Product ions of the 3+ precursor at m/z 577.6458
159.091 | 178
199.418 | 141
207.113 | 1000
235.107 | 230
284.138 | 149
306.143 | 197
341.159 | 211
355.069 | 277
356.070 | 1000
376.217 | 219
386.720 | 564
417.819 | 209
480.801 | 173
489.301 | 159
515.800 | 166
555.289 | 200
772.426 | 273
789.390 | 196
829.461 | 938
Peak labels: 376.217 y3+; 489.301 y4+; 772.426 y6+; 386.720 y6++; 829.461 y7+; 235.107 b2+; 306.143 b3+; 789.390 b8+; 207.113 a2+; 284.138 PW internal; 341.159 GPW internal; 159.091 W immonium
Putative IDs:
1. SFAAQANVIGPWIQTK | 90%
Mods: none | Share of listed intensity explained: 67% | Bonds covered: 7 of 15 | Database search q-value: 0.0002 | Observed mass: 1729.916 Da

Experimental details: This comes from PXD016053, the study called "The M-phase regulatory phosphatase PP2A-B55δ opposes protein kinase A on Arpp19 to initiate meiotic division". Sample from Xenopus laevis. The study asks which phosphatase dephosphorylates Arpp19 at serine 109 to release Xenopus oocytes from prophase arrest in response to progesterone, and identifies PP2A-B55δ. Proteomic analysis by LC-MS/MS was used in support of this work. Proteins trypsin-digested overnight, desalted on ZipTip C18; nanoLC (50 cm PepMap C18, 98 min gradient) on Q Exactive Plus, full scan 70,000 resolution, HCD Top20 data-dependent MS/MS. The proteins were cleaved with trypsin. The peptides were measured on Q Exactive Plus.